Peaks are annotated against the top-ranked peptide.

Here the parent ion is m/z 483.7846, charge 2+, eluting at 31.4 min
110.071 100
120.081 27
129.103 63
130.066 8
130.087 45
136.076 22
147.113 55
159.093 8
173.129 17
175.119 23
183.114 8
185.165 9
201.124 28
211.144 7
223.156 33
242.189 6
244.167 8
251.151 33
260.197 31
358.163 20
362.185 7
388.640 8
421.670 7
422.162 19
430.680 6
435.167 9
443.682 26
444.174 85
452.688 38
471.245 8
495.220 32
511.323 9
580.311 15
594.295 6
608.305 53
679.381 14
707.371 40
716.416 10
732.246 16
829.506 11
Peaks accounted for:
m/z 147.113: y1
m/z 260.197: y2
m/z 716.416: y6
m/z 829.506: y7
m/z 251.151: b2
m/z 495.220: b4
m/z 608.305: b5
m/z 707.371: b6
m/z 129.103: y1-18
m/z 130.087: y1-17
m/z 242.189: y2-18
m/z 362.185: b3-18
m/z 223.156: a2
m/z 580.311: a5
m/z 679.381: a6
m/z 358.163: int. LED
m/z 471.245: int. LEDL
m/z 110.071: immonium H
Assignment: HLEDLVLK
Conf.: secure
Chemical formula: C44H75N11O13 | Calculated mass: 965.5546 Da | Error: +0.1 ppm | Share of listed intensity explained: 59% | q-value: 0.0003 | Order not shown by the fragments: E3-D4

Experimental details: Digestion enzyme: trypsin. Ions fragmented via HCD.